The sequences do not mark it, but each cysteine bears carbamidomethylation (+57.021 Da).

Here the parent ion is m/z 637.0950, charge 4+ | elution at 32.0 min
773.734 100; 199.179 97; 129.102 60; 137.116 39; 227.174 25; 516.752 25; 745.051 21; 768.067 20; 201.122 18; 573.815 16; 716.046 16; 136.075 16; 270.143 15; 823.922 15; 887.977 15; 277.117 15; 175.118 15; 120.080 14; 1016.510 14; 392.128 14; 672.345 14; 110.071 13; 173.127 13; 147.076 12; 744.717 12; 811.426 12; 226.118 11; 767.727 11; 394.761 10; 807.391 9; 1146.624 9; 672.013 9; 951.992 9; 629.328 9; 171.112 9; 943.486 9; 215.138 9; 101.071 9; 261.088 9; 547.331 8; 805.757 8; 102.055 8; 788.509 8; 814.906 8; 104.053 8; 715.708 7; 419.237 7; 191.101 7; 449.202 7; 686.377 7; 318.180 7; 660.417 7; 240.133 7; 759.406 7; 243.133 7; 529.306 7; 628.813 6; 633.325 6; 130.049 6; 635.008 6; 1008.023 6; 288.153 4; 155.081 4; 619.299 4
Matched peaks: 101.07 -> immonium Q, 102.06 -> immonium E, 104.05 -> immonium M, 173.13 -> internal IS-CO, 175.12 -> y1, 199.18 -> a2, 201.12 -> internal IS, 215.14 -> internal IE-CO, 227.17 -> b2, 243.13 -> internal IE, 270.14 -> internal ISS-H2O, 288.15 -> internal ISS, 394.76 -> y6^2, 419.24 -> y3, 547.33 -> y4, 573.82 -> y10^2, 629.33 -> b17^3, 635.01 -> y16^3, 660.42 -> y5, 686.38 -> y12-NH3^2, 715.71 -> y18^3, 716.05 -> y18^3+i, 744.72 -> y19^3, 745.05 -> y19^3+i, 759.41 -> y13^2, 773.73 -> y20^3, 788.51 -> y6, 811.43 -> y21^3, 814.91 -> y14-H2O^2, 823.92 -> y14^2, 887.98 -> y15^2, 943.49 -> b17^2, 951.99 -> y16^2, 1008.02 -> y17-NH3^2, 1016.51 -> y17^2, 1146.62 -> y10
Peptide: IISSIEQKEENKGGEDKLKMIR, probability 0.99
Mods: none | Chemical formula: C108H189N31O37S | Calculated monoisotopic mass: 2544.3581 Da | Precursor error: -2.8 ppm | Protein match: 14-3-3 protein epsilon (YWHAE, P62258) | Order not fixed by the main ion series: E10-K12, G13-D16, M20-I21

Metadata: The sample material stems from Homo sapiens. Sample conditions: material: cell lysate; method: SILAC, Q Exactive; silac pair: MCF-10A vs MCF-7. The digesting enzyme was trypsin. Method used for fragmentation: HCD.